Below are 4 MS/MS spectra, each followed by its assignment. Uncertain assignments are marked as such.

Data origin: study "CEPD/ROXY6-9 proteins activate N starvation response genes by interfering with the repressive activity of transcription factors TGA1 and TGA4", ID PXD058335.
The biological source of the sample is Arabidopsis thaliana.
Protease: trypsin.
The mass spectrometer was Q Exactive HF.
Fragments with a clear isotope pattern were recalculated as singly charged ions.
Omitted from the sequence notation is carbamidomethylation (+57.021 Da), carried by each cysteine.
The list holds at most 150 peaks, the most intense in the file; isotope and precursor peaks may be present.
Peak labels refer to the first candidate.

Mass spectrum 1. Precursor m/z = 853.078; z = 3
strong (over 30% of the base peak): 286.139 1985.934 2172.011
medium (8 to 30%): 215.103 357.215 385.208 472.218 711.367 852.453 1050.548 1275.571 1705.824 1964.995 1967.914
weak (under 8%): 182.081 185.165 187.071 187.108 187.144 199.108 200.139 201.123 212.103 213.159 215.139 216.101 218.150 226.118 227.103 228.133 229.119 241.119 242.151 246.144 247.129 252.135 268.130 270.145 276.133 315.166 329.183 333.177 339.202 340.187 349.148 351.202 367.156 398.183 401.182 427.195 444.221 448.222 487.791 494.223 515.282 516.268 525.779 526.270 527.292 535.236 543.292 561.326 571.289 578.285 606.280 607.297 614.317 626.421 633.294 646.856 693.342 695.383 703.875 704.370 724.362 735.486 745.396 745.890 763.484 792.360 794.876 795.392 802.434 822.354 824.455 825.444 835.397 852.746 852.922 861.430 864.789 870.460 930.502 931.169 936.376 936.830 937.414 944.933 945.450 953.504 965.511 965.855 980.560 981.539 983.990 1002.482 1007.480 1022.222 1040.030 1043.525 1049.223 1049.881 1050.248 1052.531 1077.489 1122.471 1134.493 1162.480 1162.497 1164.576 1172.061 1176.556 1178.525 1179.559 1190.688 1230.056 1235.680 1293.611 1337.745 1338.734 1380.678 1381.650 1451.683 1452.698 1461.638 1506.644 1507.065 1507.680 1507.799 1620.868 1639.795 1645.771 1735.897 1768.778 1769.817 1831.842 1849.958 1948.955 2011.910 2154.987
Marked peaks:
mz,ion
286.139,b3
711.367,y7-H2O
1050.548,y10-H2O
385.208,b4
215.103,b2
357.215,a4
472.218,internal-DAVW
571.289,b5
218.150,y2
2154.987,y20-H2O
824.455,y8-H2O
543.292,a5
526.270,y10-NH3++
606.280,internal-PGWGHA
525.779,y10-H2O++
333.177,y3
825.444,y8-NH3
1381.650,y13
340.187,internal-PEL
187.108,a2
614.317,y6-H2O
201.123,y2-NH3
268.130,b3-H2O
200.139,y2-H2O
1176.556,b11
315.166,y3-H2O
1172.061,y22++
398.183,internal-PGWG
Possible identities:
- VDAVWPGWGHASEN(-nh3)PELPDALDAK (0.35)

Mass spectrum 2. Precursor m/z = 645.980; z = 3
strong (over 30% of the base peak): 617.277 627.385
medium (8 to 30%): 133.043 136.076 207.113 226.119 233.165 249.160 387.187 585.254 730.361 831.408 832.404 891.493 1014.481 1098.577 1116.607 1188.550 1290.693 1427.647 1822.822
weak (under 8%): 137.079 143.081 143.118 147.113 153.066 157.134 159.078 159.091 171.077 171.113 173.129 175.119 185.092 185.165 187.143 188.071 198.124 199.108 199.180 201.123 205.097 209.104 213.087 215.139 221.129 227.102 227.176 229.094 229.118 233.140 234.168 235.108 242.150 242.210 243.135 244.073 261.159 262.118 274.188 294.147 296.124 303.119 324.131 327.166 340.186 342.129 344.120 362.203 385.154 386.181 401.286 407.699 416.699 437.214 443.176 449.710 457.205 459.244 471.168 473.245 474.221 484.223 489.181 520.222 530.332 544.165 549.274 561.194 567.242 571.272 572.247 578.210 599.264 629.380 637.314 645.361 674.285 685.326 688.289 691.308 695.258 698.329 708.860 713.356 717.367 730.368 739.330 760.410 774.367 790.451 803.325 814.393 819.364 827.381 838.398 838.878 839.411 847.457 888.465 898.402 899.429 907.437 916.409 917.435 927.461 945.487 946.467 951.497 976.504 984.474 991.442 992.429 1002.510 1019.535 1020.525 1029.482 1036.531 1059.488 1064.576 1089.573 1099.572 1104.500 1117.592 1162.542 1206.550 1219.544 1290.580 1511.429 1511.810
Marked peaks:
mz,ion
617.277,y5
233.165,a2
832.404,b7
1427.647,y12
387.187,y3-H2O
831.408,y7
1188.550,b10-H2O
730.361,y6
1822.822,y15
133.043,Imm-C(cam)
261.159,b2
838.398,y14++
1206.550,b10
945.487,b8
147.113,y1
1290.580,y11
991.442,y8
386.181,internal-TFH
520.222,y4
187.143,internal-TL-CO
213.087,internal-PD
201.123,internal-DI-CO
599.264,y5-H2O
215.139,internal-TL
234.168,a2 13C
342.129,internal-PDT(fo)
717.367,b6
473.245,b8++
1219.544,y10
814.393,b7-H2O
229.118,internal-DI
324.131,internal-HAD
362.203,b3
437.214,internal-HADI
927.461,b8-H2O
209.104,internal-HA
708.860,b12++
416.699,b7++
407.699,b7-H2O++
185.092,internal-PD-CO
Possible identities:
- LFTFHADICTLPDT(fo)EK (0.85)

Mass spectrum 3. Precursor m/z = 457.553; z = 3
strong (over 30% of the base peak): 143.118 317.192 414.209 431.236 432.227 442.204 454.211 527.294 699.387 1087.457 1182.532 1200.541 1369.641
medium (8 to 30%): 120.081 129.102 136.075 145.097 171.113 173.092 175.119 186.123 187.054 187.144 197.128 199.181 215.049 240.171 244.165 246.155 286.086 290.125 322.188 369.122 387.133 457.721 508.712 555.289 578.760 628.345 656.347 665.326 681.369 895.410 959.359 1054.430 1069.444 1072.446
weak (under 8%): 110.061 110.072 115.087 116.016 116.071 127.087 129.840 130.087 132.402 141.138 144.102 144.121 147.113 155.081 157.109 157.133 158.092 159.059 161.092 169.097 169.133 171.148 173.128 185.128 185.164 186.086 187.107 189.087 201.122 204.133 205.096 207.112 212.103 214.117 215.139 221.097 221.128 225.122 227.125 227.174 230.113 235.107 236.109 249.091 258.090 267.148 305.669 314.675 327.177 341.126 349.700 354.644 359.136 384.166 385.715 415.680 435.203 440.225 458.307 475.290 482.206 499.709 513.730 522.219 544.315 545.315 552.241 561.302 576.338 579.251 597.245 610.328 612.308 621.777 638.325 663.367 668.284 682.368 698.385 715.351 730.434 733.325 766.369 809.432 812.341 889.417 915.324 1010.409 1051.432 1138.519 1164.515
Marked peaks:
mz,ion
1200.541,y12
143.118,a2
1087.457,y11
1182.532,y12-H2O
186.123,y2-H2O
1069.444,y11-H2O
171.113,b2
129.102,y1-H2O
508.712,y10++
1054.430,b11
147.113,y1
204.133,y2
499.709,y10-H2O++
475.290,y5
144.121,a2 13C
130.087,y1-NH3
579.251,b6
187.107,y2-NH3
576.338,y6
201.122,y4-NH3++
663.367,y7
Possible identities:
- GILAADESTGTIGK, carrying a calcium ion in place of two protons (+37.947 Da) at an undetermined site (0.90)

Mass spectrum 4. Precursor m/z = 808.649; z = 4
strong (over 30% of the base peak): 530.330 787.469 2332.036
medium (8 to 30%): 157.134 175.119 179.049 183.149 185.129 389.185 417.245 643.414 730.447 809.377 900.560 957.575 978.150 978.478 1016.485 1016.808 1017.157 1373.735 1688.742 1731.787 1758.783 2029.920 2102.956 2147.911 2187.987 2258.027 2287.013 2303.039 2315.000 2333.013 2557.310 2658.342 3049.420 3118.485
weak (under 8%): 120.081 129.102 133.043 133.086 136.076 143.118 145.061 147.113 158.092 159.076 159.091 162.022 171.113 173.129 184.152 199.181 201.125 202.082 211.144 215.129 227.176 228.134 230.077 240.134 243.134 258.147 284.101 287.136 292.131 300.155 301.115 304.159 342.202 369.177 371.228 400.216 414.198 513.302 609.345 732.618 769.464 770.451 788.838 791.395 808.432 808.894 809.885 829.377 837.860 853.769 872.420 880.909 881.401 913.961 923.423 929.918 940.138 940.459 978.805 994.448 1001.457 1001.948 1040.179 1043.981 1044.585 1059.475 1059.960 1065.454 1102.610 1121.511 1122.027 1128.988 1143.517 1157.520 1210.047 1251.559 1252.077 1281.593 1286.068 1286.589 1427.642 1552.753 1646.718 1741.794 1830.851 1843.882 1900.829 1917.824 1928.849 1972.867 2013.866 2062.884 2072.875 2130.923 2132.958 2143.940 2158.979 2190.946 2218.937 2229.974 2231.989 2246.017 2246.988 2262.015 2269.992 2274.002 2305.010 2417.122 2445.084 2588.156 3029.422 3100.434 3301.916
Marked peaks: no ion series assigned
Possible identities: not identified